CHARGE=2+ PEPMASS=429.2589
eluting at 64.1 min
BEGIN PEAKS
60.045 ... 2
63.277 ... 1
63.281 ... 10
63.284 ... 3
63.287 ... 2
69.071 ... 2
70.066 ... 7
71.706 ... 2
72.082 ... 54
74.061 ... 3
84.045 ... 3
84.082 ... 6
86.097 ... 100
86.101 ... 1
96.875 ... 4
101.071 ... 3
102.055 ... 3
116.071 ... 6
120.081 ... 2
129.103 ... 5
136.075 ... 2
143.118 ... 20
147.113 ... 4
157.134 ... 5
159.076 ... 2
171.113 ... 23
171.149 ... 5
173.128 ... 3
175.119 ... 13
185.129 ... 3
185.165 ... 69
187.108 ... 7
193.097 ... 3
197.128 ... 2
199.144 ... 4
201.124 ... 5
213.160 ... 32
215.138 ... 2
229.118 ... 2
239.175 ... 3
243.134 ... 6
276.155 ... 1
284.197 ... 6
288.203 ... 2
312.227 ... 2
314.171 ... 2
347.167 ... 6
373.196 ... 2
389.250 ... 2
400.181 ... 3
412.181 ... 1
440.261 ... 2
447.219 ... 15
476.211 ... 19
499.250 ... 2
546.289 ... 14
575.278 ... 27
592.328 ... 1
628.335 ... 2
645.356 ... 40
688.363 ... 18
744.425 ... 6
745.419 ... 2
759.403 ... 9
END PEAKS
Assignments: 147.113 -> y1 +K, 276.155 -> y2 +E, 447.219 -> y4 +GN, 546.289 -> y5 +V, 645.356 -> y6 +V, 744.425 -> y7 +V, 213.160 -> b2 +IV, 312.227 -> b3 +V, 129.103 -> y1-H2O, 628.335 -> y6-NH3, 185.165 -> a2, 171.149 -> internal VV-CO, 199.144 -> internal VV, 400.181 -> internal VGNE, 72.082 -> immonium V, 84.045 -> immonium E-H2O, 84.082 -> immonium K-NH3, 86.097 -> immonium L/I, 102.055 -> immonium E
Rank 1: IVVVGNEK
How sure: 0.99
Formula: C38H68N10O12
Calculated mass: 856.5018 Da
Precursor mass error: +1.7 ppm
Explained intensity: 59%
Bond coverage: 6 of 7
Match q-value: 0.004
Neutral mass: 856.503 Da
Residues the ladder does not order: G5-N6

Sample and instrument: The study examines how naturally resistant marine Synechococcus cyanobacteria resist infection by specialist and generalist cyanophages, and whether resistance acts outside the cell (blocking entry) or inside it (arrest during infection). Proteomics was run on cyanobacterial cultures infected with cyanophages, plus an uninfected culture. Sample conditions: organism: Synechococcus; treatment: cyanophage infection. The sample was digested using trypsin. Mass spectrometer Q Exactive, fragmentation HCD.